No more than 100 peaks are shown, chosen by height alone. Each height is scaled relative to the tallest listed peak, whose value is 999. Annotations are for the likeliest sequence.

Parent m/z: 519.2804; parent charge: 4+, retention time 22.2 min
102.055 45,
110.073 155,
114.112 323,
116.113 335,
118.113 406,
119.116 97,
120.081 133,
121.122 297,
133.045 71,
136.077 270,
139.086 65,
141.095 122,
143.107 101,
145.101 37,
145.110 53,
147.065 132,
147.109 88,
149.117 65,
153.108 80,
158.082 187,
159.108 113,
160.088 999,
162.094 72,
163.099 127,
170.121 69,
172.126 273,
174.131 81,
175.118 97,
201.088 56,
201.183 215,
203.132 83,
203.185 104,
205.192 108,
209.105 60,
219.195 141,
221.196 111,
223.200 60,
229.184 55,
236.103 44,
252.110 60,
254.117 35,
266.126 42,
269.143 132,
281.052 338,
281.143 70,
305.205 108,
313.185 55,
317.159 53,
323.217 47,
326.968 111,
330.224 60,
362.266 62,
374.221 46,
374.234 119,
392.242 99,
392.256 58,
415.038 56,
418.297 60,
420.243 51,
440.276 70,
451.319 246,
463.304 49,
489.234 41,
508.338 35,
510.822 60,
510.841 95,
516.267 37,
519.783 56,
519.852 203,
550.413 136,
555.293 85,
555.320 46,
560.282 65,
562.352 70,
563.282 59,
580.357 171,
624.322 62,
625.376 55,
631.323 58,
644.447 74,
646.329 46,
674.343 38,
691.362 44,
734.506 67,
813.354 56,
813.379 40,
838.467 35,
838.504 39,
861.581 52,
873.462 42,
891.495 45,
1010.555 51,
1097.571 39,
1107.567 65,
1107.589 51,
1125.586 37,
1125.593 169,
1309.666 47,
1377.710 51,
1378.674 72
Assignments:
ion	m/z
y1	451.32
y3	625.38
y5	838.50
b1	392.24
immonium E	102.06
immonium H	110.07
immonium Y	136.08
reporter ion	114.11
reporter ion	116.11
reporter ion	118.11
reporter ion	119.12
reporter ion	121.12
Peptide call: [iTRAQ8plex]-SYC[Carbamidomethyl]AEIAHNVSSK[iTRAQ8plex]
Confidence: 90%
Mods: an iTRAQ 8-plex tag on the N-terminus, carbamidomethylation on C3 and an iTRAQ 8-plex tag on K13
Chemical formula: C75[13C]14H144N24[15N]2O28S
Error: +7.2 ppm
Bond coverage: 4 of 12
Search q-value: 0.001
Species: Felis catus
Observed mass: 2073.092 Da

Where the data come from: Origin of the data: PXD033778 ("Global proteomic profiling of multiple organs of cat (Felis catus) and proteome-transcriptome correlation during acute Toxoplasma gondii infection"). The sample comes from Felis catus. Recorded for this sample: time: 7 days post-infection. Digest: trypsin. The peptides were measured on TripleTOF 5600.